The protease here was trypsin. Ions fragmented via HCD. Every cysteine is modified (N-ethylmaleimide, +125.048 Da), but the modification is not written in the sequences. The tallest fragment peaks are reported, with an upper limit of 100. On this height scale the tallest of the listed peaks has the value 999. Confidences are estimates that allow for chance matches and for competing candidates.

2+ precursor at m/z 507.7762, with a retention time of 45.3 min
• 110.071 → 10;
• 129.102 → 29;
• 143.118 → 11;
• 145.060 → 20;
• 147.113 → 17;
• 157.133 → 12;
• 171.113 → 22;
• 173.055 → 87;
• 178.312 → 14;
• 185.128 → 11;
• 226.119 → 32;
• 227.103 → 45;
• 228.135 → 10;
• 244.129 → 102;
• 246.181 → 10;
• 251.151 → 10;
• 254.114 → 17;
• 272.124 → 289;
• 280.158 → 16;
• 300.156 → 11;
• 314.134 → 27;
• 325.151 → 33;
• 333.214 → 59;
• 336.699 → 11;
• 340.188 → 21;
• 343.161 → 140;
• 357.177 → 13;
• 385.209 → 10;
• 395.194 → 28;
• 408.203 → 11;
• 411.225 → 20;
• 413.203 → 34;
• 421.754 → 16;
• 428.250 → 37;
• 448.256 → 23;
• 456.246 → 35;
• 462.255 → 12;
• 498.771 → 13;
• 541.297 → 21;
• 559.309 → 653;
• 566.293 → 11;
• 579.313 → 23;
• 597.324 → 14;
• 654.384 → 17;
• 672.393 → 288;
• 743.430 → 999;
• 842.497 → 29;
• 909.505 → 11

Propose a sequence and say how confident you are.
#1 DGVALPESVK (prob. 99%)

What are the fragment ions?
y1-H2O 129.102 | VA-CO internal 143.118 | a2 145.060 | y1 147.113 | AL-CO internal 157.133 | VA internal 171.113 | b2 173.055 | AL internal 185.128 | PE internal 227.103 | GVA internal 228.135 | a3 244.129 | y2 246.181 | b3-H2O 254.114 | b3 272.124 | y5++ 280.158 | PES internal 314.134 | b4-H2O 325.151 | y3 333.214 | y6++ 336.699 | LPE internal 340.188 | b4 343.161 | ALPE internal 411.225 | PESV internal 413.203 | y8++ 421.754 | a5 428.250 | b5 456.246 | y4 462.255 | precursor-H2O++ 498.771 | y5-H2O 541.297 | y5 559.309 | y6-H2O 654.384 | y6 672.393 | y7 743.430 | y8 842.497

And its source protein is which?
Uncharacterized protein (FGENESH: predicted gene_9.468, A0A0K3CQ01, Rhodotorula toruloides), residues 232 to 241 (shared; other genes: 1).